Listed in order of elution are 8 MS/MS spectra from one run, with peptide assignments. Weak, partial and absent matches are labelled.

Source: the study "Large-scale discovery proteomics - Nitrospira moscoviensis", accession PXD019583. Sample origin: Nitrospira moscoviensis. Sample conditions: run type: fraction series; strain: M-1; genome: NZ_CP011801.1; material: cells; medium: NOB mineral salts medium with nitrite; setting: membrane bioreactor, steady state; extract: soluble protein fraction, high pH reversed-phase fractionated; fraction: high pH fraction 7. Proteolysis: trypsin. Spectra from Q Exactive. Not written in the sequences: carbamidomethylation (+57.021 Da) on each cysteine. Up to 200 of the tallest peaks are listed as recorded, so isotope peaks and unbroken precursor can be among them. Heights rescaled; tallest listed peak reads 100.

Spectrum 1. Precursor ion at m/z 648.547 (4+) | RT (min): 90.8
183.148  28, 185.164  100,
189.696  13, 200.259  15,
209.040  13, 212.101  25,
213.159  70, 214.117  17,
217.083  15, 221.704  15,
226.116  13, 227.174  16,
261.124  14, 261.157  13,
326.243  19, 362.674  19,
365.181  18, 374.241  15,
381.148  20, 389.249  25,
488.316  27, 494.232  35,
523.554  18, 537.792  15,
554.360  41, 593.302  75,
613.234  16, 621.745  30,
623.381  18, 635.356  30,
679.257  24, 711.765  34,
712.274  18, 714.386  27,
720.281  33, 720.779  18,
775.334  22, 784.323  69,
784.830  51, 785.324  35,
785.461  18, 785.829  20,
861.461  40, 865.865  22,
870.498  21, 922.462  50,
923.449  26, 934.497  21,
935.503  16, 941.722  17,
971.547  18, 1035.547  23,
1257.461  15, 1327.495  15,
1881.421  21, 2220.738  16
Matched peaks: y2 +NK (261.157), y5 +QGE(ca) (613.234), y10^2 (621.745), y11^2 +D (679.257), y13^2 +PL (784.323), y14^2 +Y (865.865), b5 (554.360), b6 +C (714.386), b7 +F (861.461), y13-18^2 (775.334), b2-17 (226.116), y13^2 iso1 (784.830), y13^2 iso2 (785.324), y13^2 iso3 (785.829)
Sequence: KNVVLCFYPLDWSPVCQGENK + a calcium ion in place of two protons (+37.947 Da) (site open)
Match confidence: 40%
Close rivals: something unlisted, 60%

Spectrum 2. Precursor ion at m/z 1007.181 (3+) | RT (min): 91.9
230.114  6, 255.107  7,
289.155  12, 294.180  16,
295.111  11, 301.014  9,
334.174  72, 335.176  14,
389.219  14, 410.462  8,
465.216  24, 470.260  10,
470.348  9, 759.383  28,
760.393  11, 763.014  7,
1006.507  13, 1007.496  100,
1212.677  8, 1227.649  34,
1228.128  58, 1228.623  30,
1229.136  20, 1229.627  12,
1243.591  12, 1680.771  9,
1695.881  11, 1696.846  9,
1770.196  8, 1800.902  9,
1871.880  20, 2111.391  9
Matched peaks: y7 (759.383), y12 (1243.591), y18 (1800.902), y25^2 (1227.649), b3 +AVY (334.174), b4 +M (465.216), int YM (295.111), int PTLSA (470.260), b3 iso1 (335.176), y7 iso1 (760.393)
Sequence: AVYMVPTLSALATTAAGRPGCGIPESALDK with an M+2 precursor
Match confidence: 60%
Close rivals: something unlisted, 40%

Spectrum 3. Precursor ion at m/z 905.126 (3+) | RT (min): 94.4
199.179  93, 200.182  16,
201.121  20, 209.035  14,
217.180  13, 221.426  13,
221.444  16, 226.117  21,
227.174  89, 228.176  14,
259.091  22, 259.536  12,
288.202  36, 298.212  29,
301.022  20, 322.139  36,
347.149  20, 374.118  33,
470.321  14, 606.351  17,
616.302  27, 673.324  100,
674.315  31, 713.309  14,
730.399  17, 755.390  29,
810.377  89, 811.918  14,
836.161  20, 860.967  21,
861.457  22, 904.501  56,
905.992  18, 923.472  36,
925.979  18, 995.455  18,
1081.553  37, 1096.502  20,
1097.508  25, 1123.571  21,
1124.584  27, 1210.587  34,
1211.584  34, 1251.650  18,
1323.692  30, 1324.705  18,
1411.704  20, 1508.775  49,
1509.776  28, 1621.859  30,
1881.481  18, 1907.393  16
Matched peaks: y5 (616.302), y6 +G (673.324), y7 +H (810.377), y8 +L (923.472), y10 +SL (1123.571), y12 +SL (1323.692), y14 +GQ (1508.775), y15 +L (1621.859), y16^2 +V (860.967), b2 +LL (227.174), a2 (199.179), int SL (201.121), int PQ (226.117), int EE (259.091), int TGY (322.139), int DEE (374.118), a2 iso1 (200.182), b2 iso1 (228.176), y10 iso1 (1124.584), y12 iso1 (1324.705), y14 iso1 (1509.776)
Sequence: LLTGYADEEVLGQSLSLLHGPQTDR with an M+1 precursor
Match confidence: 70%
Close rivals: LLTGYADEEVLGQ(deam)SLSLLHGPQTDR, 10%; something unlisted, 20%

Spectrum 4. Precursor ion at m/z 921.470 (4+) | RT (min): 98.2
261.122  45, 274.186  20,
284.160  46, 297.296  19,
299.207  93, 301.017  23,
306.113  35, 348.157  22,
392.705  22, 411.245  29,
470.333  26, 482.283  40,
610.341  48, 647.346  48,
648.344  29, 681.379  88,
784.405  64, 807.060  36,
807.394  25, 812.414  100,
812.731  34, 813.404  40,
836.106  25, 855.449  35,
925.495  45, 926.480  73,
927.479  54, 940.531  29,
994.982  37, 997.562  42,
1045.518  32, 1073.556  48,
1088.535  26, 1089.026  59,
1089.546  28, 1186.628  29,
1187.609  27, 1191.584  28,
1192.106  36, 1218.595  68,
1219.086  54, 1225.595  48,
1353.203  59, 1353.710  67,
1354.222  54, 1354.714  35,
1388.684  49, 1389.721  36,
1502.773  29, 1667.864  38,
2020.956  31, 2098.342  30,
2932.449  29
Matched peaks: y2 +VR (274.186), y3 +H (411.245), y4 +A (482.283), y5 +Q (610.341), y6 +A (681.379), y7 +M (812.414), y8 +L (925.495), y11 +AND (1225.595), y15 (1667.864), y21^2 (1191.584), y24^2 +PIL (1353.203), b11 (1187.609), b3-18 (284.160), int M(ox)SA (306.113), int IM(ox)S (348.157), y24^2 iso1 (1353.710), y24^2 iso2 (1354.222), y24^2 iso3 (1354.714)
Sequence: TTVEQIM(ox)SAPILTIEENKTLLDANDLMAQAHVR with an M+1 precursor
Match confidence: 45%
Close rivals: TTVEQIM(ox)SAPILTIEEN(deam)KTLLDANDLMAQAHVR, 40%; something unlisted, 15%
Organism: Nitrospira moscoviensis

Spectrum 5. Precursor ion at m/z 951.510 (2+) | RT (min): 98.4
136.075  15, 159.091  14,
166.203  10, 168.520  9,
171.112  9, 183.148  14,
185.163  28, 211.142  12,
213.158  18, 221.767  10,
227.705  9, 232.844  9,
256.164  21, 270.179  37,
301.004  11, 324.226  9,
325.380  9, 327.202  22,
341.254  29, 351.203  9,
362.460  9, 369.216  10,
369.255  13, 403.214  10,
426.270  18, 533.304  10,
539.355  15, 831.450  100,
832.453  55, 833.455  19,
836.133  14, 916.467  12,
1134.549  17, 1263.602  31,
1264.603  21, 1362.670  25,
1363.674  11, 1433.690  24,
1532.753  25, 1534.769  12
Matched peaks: y3 +MPR (403.214), y7 (831.450), y10 +STD (1134.549), y11 +E (1263.602), y12 +V (1362.670), y13 +A (1433.690), y14 +V (1532.753), b2 +LV (213.158), b3 +G (270.179), b4 +V (369.255), b6 +VA (539.355), a2 (185.163), a4 (341.254), int VA (171.112), int PL-28 (183.148), int PL (211.142), int VGV (256.164), int GVVA (327.202), y7 iso1 (832.453), y7 iso2 (833.455), y11 iso1 (1264.603), y12 iso1 (1363.674)
Sequence: LVGVVAVESTDPLAFMPR with an M+1 precursor
Match confidence: 99%
Organism: Nitrospira moscoviensis
Stretches of unproven order: L1-V2, S9-D11, P12-F15, M16-R18

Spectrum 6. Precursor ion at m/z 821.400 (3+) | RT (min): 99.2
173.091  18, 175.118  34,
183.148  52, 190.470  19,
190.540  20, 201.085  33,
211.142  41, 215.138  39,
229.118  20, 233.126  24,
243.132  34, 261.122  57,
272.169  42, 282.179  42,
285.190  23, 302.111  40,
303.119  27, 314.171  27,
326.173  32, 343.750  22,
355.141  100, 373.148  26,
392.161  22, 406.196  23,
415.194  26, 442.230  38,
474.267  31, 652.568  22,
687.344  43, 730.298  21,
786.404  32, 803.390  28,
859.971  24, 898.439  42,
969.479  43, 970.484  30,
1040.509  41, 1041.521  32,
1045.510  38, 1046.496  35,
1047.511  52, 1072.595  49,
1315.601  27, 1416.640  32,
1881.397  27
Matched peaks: y1 +R (175.118), y2 +P (272.169), y4 +TT (474.267), y7 +NFY (898.439), y8 +A (969.479), y9 +A (1040.509), y12 +GSM (1315.601), y13 +T (1416.640), b2 +LE (243.132), b3 +A (314.171), b5 +AG (442.230), a2 (215.138), int PYM (392.161), y8 iso1 (970.484), y9 iso1 (1041.521)
Sequence: LEAAGIPYMVTGSMAANFYTTPR with an M+1 precursor
Match confidence: 99%
Organism: Nitrospira moscoviensis
Stretches of unproven order: L1-E2, A4-G5, I6-V10, G12-M14, N17-Y19

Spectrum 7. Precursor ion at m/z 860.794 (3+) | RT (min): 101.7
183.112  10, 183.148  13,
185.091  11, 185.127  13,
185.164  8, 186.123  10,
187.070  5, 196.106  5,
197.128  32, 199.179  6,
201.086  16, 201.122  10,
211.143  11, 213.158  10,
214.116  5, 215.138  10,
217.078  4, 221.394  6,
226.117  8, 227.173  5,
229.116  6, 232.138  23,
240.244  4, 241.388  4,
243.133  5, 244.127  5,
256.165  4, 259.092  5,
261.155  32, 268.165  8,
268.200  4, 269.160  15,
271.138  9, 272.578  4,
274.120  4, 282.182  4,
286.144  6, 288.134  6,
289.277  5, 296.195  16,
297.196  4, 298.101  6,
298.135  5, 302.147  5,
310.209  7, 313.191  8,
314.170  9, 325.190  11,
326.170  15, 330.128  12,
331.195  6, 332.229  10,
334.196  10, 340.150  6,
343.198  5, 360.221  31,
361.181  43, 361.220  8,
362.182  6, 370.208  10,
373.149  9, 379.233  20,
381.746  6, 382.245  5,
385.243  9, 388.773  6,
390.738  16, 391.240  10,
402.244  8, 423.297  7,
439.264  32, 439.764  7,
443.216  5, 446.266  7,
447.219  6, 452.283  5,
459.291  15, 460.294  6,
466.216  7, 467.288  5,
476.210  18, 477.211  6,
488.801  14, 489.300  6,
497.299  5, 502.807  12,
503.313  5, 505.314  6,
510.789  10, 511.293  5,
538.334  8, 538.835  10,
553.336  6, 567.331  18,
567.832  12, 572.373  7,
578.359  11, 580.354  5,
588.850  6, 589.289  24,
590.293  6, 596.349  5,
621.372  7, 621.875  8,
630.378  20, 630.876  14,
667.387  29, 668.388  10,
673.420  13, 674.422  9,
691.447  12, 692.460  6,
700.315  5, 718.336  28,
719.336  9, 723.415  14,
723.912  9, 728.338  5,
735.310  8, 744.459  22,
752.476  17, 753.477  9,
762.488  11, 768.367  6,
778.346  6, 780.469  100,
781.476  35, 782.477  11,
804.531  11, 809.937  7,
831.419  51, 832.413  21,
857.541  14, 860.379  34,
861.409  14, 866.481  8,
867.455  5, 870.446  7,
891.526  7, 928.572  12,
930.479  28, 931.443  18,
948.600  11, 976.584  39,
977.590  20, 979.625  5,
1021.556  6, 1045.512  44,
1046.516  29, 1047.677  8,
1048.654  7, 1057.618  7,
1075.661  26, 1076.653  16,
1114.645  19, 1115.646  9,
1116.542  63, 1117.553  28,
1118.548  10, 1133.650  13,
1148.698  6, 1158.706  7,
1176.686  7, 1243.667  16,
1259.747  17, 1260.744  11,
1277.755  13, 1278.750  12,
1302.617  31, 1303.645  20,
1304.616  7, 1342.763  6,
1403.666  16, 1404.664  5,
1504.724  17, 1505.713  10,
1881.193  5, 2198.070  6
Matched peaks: y2 +GR (232.138), y3 +E (361.181), y4 +D (476.210), y5 +L (589.289), y6 +E (718.336), y7 +I (831.419), y8 +V (930.479), y9 +D (1045.512), y10 +A (1116.542), y11 +W (1302.617), y12 +T (1403.666), y13 +T (1504.724), b3 +RGV (313.191), b6 +PVS (596.349), b7 +A (667.387), b7^2 (334.196), b8 +L (780.469), b8^2 (390.738), b9^2 +P (439.264), b10 +V (976.584), b10^2 (488.801), b11 +V (1075.661), b11^2 (538.334), b12 +T (1176.686), b12^2 (588.850), b13 +T (1277.755), y5-18^2 (286.144), y6-18 (700.315), b7-18^2 (325.190), b12-18 (1158.706), b13-18 (1259.747), b13-18^2 (630.378), b14-18^2 (723.415), b17-17^2 (866.481), a8 (752.476), a10 (948.600), int VT-18 (183.112), int LP-28 (183.148), int AL (185.127), int VI-28 (185.164), int AD (187.070), int VP (197.128), int VT (201.122), int LP (211.143), int VI (213.158), int IE-28 (215.138), int LD (229.116), int IE (243.133), int ALP (282.182), int TW (288.134), int VPV (296.195), int LPV (310.209), int WAD (373.149), int VPV iso1 (297.196), y3 iso1 (362.182), b8^2 iso1 (391.240), b9^2 iso1 (439.764), y4 iso1 (477.211), b10^2 iso1 (489.300), b11^2 iso1 (538.835), y5 iso1 (590.293), b13-18^2 iso1 (630.876), b7 iso1 (668.388), y6 iso1 (719.336), b14-18^2 iso1 (723.912), a8 iso1 (753.477), b8 iso1 (781.476), b8 iso2 (782.477), b10 iso1 (977.590), y9 iso1 (1046.516), y10 iso1 (1117.553), y10 iso2 (1118.548), b13-18 iso1 (1260.744), b13 iso1 (1278.750), y12 iso1 (1404.664)
Sequence: RGVPVSALPVVTTWADVIELDEGR with an M+1 precursor
Match confidence: 99%
Organism: Nitrospira moscoviensis
Stretches of unproven order: R1-V3, P4-S6, G23-R24

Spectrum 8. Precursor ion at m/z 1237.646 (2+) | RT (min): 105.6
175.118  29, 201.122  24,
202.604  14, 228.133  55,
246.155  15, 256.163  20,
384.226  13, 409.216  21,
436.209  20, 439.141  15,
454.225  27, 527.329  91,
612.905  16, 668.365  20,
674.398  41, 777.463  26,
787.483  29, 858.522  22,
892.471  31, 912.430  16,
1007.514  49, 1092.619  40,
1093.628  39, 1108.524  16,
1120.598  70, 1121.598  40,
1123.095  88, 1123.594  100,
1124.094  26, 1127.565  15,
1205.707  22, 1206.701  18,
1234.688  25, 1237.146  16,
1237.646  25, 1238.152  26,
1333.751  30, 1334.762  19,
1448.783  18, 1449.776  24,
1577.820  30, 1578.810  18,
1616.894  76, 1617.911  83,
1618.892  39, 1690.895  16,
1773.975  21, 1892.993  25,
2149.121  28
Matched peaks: y1 +R (175.118), y2 +A (246.155), y5 +PAI (527.329), y6 +F (674.398), y7 +L (787.483), y8 +A (858.522), y10 +SF (1092.619), y11 +L (1205.707), y12 +Q (1333.751), y13 +D (1448.783), y14 +E (1577.820), y15 +L (1690.895), y17 +TT (1892.993), y21^2 (1123.095), y16-18 (1773.975), b10-18 (1007.514), a2 (201.122), prec^2 (1237.146), int AIA (256.163), int PPSAT (454.225), y10 iso1 (1093.628), y21^2 iso1 (1123.594), y21^2 iso2 (1124.094), y11 iso1 (1206.701), prec^2 iso1 (1237.646), prec^2 iso2 (1238.152), y12 iso1 (1334.762), y13 iso1 (1449.776), y14 iso1 (1578.810)
Sequence: DLPPSATTLEDQLSFALFPAIAR with an M+1 precursor
Match confidence: 99%
Organism: Nitrospira moscoviensis
Stretches of unproven order: D1-L2, P3-A6, S14-F15, P19-I21